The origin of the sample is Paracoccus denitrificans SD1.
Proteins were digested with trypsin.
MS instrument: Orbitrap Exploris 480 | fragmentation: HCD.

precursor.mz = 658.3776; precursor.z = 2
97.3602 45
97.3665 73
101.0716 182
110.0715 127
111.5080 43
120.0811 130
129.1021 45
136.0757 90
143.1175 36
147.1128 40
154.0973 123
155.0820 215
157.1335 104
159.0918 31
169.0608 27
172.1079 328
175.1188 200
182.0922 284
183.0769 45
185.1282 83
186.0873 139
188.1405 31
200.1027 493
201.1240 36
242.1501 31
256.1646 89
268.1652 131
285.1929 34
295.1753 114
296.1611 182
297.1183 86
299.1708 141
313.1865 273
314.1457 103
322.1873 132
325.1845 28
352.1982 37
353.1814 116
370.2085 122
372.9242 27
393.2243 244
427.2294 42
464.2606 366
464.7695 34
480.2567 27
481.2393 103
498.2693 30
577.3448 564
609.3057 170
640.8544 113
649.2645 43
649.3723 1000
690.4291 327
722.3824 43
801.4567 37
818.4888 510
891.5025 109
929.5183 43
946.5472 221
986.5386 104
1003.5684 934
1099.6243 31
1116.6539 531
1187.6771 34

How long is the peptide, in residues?
Residue count: 12.

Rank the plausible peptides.
- QAIGQQILAAFR, confident

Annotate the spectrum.
  101.0716 a1+
  120.0811 immonium F
  157.1335 int(AI-CO)
  172.1079 a2+
  175.1188 y1+
  182.0922 b2-H2O+
  183.0769 b2-NH3+
  185.1282 int(AI)
  186.0873 int(GQ)
  200.1027 b2+
  242.1501 int(QI)
  256.1646 int(LAA)
  285.1929 a3+
  295.1753 b3-H2O+
  296.1611 b3-NH3+
  299.1708 int(IGQ)
  313.1865 b3+
  314.1457 int(GQQ)
  322.1873 y2+
  352.1982 b4-H2O+
  353.1814 b4-NH3+
  370.2085 b4+
  393.2243 y3+
  427.2294 int(IGQQ)
  464.2606 y4+
  480.2567 b5-H2O+
  481.2393 b5-NH3+
  498.2693 b5+
  577.3448 y5+
  649.3723 precursor-H2O++
  690.4291 y6+
  722.3824 b7-NH3+
  801.4567 y7-NH3+
  818.4888 y7+
  929.5183 y8-NH3+
  946.5472 y8+
  986.5386 y9-NH3+
  1003.5684 y9+
  1099.6243 y10-NH3+
  1116.6539 y10+

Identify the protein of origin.
ATP phosphoribosyltransferase regulatory subunit (Pden_1924, A1B3C4), residues 7 to 18.

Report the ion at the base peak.
At m/z 649.3723: precursor-H2O++, corresponding to the whole peptide after loss of water.

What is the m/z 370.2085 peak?
m/z 370.2085, ion b4+, the first 4 residues (QAIG), charge 1+.

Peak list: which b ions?
b2, b3, b4 and b5.